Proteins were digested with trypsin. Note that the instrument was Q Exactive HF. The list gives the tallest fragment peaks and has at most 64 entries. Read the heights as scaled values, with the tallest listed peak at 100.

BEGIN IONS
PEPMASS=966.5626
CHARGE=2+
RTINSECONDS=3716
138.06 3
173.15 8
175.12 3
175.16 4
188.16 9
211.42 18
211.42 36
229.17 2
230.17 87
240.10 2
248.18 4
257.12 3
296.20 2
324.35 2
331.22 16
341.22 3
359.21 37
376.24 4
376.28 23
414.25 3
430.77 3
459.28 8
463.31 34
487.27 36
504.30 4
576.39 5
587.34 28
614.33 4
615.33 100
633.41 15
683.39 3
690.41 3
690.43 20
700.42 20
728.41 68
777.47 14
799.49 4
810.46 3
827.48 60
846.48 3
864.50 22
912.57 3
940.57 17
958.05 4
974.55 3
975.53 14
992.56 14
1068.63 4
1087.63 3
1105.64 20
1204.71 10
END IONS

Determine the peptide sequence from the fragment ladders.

Precursor m/z 966.5626 at 2+ works out to 1931.111 Da neutral mass.

y series, C-terminal end first, starting from the mass of water plus a proton (19.018):
y1 376.28: +357.26 = K(+229.16)
y2 463.31: +87.03 = S
y3 576.39: +113.08 = L/I
y4 633.41: +57.02 = G
y5 690.43: +57.02 = G
y6 777.47: +87.04 = S
y7 864.50: +87.03 = S
y8 992.56: +128.06 = Q
y9 1105.64: +113.08 = L/I
y10 1204.71: +99.07 = V
Remaining mass between the last y ion and MH+: 727.41 = a gap, left open

b ions in order from the N-terminus, measured from a proton (1.007):
b1 359.21: +358.20 = E with the terminal +229.16
b2 487.27: +128.06 = Q
b3 615.33: +128.06 = Q
b4 728.41: +113.08 = L/I
b5 827.48: +99.07 = V
b6 940.57: +113.09 = L/I
b7 1068.63: +128.06 = Q

It matches [TMT6plex]-EQQIVIQSSGGLSK[TMT6plex], which is 1931.109 Da by calculation. The steps do not tell L from I, so the letters chosen there are not shown by the ladders.

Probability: 99%
Fragment ions: cleaved tag = 230.17 | int. QQ = 257.12 | a1 = 331.22 | int. QIV = 341.22 | b1 = 359.21 | y1 = 376.28 | a2 = 459.28 | y2 = 463.31 | b2 = 487.27 | y3 = 576.39 | a3 = 587.34 | b3 = 615.33 | y4 = 633.41 | y5 = 690.43 | a4 = 700.42 | b4 = 728.41 | y6 = 777.47 | a5 = 799.49 | b5-NH3 = 810.46 | b5 = 827.48 | y7-H2O = 846.48 | y7 = 864.50 | a6 = 912.57 | b6 = 940.57 | prec-NH3++ = 958.05 | y8-H2O = 974.55 | y8-NH3 = 975.53 | y8 = 992.56 | b7 = 1068.63 | y9-H2O = 1087.63 | y9 = 1105.64 | y10 = 1204.71